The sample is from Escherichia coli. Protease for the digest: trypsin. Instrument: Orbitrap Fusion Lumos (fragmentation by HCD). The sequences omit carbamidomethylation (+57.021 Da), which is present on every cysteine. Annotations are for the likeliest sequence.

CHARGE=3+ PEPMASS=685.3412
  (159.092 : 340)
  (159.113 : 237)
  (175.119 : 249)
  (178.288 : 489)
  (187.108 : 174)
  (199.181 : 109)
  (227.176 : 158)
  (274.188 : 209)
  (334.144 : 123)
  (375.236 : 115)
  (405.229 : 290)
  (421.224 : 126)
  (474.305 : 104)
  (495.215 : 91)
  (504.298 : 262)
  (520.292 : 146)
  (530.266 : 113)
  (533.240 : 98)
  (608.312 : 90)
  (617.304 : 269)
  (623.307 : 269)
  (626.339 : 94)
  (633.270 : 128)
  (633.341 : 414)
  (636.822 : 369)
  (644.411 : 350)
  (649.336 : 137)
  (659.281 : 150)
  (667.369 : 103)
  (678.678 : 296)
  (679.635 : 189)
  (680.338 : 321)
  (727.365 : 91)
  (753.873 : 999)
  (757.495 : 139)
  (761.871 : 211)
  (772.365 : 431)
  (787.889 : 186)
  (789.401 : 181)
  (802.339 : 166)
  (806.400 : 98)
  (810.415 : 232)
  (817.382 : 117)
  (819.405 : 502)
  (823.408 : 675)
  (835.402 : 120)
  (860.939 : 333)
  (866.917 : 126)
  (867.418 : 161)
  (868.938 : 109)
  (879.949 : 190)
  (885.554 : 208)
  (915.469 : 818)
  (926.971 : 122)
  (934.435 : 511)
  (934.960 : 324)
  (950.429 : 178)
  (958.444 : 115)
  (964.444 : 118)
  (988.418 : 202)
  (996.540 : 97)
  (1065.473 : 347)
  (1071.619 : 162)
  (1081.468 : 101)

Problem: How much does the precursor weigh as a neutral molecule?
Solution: Result 2053.002 Da; calc: (m/z − 1.00728) × 3.

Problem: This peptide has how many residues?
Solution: 18 residues in total.

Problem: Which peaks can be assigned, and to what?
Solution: 175.119 [y1], 274.188 [y2], 626.339 [y5], 789.401 [y6], 608.312 [y10++], 636.822 [y11++], 680.338 [y12++], 753.873 [y13++], 810.415 [y14++], 860.939 [y15++], 623.307 [y16+++], 187.108 [b2], 334.144 [b3], 530.266 [b5-H2O], 159.113 [a2]

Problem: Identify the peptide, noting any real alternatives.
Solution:
1. SVM[Oxidation]TLFSGPTDIYSHQVR, 99%
Probable co-eluting peptide: AGHEYTLWM[Oxidation]DGEEVM[Oxidation]VR (3+), giving 421.224 [y3], 520.292 [y4], 649.336 [y5], 659.281 [b6], 772.365 [b7], 835.402 [y7], 950.429 [y8], 958.444 [b8]